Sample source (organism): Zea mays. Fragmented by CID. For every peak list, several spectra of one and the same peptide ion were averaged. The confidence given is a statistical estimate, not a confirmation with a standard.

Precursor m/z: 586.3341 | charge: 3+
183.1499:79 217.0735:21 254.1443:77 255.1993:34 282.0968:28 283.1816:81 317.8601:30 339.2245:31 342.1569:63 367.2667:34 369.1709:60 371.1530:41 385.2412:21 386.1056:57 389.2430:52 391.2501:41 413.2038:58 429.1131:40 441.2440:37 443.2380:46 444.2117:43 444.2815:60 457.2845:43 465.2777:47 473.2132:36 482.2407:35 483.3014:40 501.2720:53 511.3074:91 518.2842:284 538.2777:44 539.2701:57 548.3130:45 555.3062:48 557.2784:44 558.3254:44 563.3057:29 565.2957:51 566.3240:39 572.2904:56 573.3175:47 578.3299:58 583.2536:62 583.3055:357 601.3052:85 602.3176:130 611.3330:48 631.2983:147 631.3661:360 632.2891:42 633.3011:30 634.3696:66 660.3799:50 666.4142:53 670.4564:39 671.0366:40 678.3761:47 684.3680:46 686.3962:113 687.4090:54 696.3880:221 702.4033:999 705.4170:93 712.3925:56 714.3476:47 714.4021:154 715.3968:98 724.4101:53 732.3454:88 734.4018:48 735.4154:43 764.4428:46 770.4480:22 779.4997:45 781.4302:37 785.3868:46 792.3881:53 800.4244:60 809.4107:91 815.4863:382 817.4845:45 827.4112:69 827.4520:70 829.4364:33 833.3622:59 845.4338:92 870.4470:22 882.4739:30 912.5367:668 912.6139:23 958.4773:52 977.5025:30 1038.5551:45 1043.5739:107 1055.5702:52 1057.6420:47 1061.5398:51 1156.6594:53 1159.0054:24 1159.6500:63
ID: LTDLGTLMPLAIELTR
Match probability: 0.99
Runners-up: none
Molecular formula: C78H137N19O24S
Backbone bonds with an ion: 9 of 15
Order not fixed by the main ion series: L1-L4, G5-T6, L14-R16
Fragment annotation: internal LGTL (385.24), y3+ (389.24), b4+ (443.24), y4+ (518.28), a6+ (573.32), b6-H2O+ (583.31), b6+ (601.31), y5+ (631.37), b7-H2O+ (696.39), y6+ (702.40), y7+ (815.49), b8-H2O+ (827.41), b8+ (845.43), y8+ (912.54), y9+ (1043.57), b10+ (1055.57), y10+ (1156.66)